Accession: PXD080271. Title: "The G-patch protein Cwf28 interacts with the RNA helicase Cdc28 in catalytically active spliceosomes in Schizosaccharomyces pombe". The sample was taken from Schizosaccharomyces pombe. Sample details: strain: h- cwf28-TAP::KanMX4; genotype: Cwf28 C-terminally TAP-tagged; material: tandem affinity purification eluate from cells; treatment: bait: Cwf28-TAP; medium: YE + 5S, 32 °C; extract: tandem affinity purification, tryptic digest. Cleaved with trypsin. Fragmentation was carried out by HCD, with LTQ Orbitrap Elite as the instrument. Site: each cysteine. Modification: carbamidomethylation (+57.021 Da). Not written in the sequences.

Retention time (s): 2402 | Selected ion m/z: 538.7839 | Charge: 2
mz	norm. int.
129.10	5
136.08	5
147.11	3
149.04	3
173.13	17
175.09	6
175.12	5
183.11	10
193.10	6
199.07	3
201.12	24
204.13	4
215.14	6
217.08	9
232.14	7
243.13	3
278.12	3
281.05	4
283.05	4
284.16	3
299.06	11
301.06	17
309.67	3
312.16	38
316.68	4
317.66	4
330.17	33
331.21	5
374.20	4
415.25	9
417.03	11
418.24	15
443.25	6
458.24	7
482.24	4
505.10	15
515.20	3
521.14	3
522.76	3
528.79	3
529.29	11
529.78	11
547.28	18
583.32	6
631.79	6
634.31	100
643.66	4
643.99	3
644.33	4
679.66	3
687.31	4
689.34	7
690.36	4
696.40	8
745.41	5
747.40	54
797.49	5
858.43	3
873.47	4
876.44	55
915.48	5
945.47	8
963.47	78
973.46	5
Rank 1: ISEISESVGR
Chance of being right: 99%
Calculated monoisotopic mass: 1075.5510 Da; Backbone bonds with an ion: 9 of 9; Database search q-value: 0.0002; Taxon: Schizosaccharomyces pombe
What each peak is: a_2 (173.13); y_1 (175.12); b_2-H2O (183.11); int. SE-H2O (199.07); b_2 (201.12); int. EI-CO (215.14); int. SE (217.08); y_2 (232.14); int. EI (243.13); b_3-H2O (312.16); y_6 2+ (317.66); b_3 (330.17); y_3 (331.21); y_7 2+ (374.20); a_4 (415.25); y_4 (418.24); b_4 (443.25); y_9 2+ (482.24); parent-H2O 2+ (529.78); y_5 (547.28); y_6 (634.31); y_7 (747.40); y_8-H2O (858.43); y_8 (876.44); y_9-H2O (945.47); y_9 (963.47)